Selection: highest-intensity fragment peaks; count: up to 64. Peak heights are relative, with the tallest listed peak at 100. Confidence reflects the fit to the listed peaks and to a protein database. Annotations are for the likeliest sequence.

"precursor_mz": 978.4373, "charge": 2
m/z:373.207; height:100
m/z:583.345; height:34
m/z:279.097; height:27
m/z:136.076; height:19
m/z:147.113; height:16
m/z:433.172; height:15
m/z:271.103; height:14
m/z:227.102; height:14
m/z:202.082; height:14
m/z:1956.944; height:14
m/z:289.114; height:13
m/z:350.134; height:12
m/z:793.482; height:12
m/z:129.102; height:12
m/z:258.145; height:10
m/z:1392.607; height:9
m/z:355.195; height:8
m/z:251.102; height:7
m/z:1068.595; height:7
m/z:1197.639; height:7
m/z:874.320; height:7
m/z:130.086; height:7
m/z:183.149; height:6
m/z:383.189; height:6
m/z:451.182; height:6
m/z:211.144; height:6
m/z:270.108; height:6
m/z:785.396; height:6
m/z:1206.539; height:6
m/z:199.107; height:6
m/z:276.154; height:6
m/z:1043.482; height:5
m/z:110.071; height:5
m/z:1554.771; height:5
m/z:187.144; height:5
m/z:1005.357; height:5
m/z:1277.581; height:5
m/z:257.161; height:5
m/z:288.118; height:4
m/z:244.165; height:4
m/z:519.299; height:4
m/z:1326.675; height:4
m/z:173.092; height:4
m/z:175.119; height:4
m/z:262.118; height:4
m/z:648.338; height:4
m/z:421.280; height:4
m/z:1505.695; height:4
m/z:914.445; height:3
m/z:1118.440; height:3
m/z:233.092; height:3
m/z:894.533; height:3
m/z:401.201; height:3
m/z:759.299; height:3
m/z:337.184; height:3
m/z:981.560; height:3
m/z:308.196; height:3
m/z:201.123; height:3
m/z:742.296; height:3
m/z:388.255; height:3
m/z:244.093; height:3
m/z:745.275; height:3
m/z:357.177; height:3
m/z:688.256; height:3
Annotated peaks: y1 at 147.11, y3 at 388.26, y4 at 519.30, y5 at 648.34, y6 at 785.40, y7 at 914.45, y8 at 1043.48, y9 at 1206.54, y10 at 1277.58, y11 at 1392.61, y12 at 1505.70, b2 at 279.10, b3 at 350.13, b4 at 451.18, y1-H2O at 129.10, y1-NH3 at 130.09, y2-H2O at 257.16, y2-NH3 at 258.15, b4-H2O at 433.17, a2 at 251.10, int DAT-H2O at 270.11, int DAT at 288.12, int DATI at 401.20, Imm-H at 110.07, Imm-Y at 136.08
Rank 1: YDATIDAYEEHEMLQK 0.99
Modified residues: none
Molecular formula: C85H126N20O31S
Theoretical neutral mass: 1954.8619 Da
Error: -0.9 ppm
Backbone bonds with an ion: 13 of 15
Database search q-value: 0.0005
Stretches of unproven order: Y1-D2, L14-Q15

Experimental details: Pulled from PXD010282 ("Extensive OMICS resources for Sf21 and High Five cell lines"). The study's record names Spodoptera frugiperda and Trichoplusia ni. Conditions of this sample: strain: Sf21; material: cells; extract: tryptic peptides, high pH reversed-phase prefractionated; method: MaxQuant Andromeda peak list, HCD FTMS. Proteolytic enzyme: trypsin. Fragment peaks have been charge-reduced to 1+ wherever their charge could be determined.